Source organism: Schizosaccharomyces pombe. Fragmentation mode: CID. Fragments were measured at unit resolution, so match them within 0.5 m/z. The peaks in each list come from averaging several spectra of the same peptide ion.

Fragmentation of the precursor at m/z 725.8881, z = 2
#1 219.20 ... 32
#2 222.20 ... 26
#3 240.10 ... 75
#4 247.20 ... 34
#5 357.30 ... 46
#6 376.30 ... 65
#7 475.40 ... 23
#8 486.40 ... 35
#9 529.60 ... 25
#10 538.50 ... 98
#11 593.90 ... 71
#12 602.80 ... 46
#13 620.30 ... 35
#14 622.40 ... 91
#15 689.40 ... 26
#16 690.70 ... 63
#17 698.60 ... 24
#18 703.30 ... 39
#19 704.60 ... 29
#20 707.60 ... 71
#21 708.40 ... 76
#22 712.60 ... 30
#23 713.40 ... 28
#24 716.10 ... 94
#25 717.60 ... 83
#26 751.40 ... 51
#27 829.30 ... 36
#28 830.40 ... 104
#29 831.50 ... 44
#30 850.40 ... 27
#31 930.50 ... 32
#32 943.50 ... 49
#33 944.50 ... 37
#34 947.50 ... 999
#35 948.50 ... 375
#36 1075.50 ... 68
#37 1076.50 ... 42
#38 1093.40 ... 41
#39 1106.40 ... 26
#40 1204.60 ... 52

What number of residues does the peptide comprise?
Residue count: 12.

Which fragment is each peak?
219.20 [a2], 247.20 [b2], 475.40 [y4], 486.40 [b4-18], 538.50 [y9^2 or b9^2], 602.80 [y10^2], 622.40 [y5], 751.40 [y6], 829.30 [b7], 850.40 [y7], 930.50 [y8-17], 947.50 [y8], 948.50 [y8 isotope], 1204.60 [y10]

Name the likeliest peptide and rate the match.
FVEKPVEFVSNR
Assignment confidence: 0.99